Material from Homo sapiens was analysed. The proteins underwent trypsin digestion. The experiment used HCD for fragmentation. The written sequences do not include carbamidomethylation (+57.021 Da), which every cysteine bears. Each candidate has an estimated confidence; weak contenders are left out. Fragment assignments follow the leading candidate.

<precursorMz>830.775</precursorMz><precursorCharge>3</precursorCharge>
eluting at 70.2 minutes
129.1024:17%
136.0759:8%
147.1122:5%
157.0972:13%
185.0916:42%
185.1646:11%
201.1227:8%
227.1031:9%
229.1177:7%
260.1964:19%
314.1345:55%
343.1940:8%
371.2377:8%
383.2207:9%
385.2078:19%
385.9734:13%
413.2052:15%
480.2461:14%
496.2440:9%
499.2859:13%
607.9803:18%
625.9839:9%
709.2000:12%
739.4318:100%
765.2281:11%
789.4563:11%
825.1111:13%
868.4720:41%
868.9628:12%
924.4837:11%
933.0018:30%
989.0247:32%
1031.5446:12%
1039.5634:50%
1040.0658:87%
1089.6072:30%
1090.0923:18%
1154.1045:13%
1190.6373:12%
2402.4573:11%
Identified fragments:
| m/z | ion |
|---|---|
| 147.11 | y1 +K |
| 260.20 | y2 +I |
| 739.43 | y7 |
| 989.02 | y17^2 |
| 1039.56 | y18^2 +T |
| 185.09 | b2 +SP |
| 314.13 | b3 +E |
| 413.21 | b4 +V |
| 868.47 | b8 |
| 1031.54 | b9 +Y |
| 129.10 | y1-H2O |
| 496.24 | b5-H2O |
| 157.10 | a2 |
| 385.21 | a4 |
| 825.11 | p-NH3^3 |
| 201.12 | internal VT |
| 227.10 | internal PE |
| 229.12 | internal EV |
| 343.19 | internal TLQ |
| 480.25 | internal PPLGD |
| 136.08 | immonium Y |
| 1040.07 | y18^2 M+1 |
Best match: SPEVTLQLYNSVKYEPPLGDIK
Posterior probability: 0.90
PTMs: none | Share of listed intensity explained: 70% | Observed mass: 2489.303 Da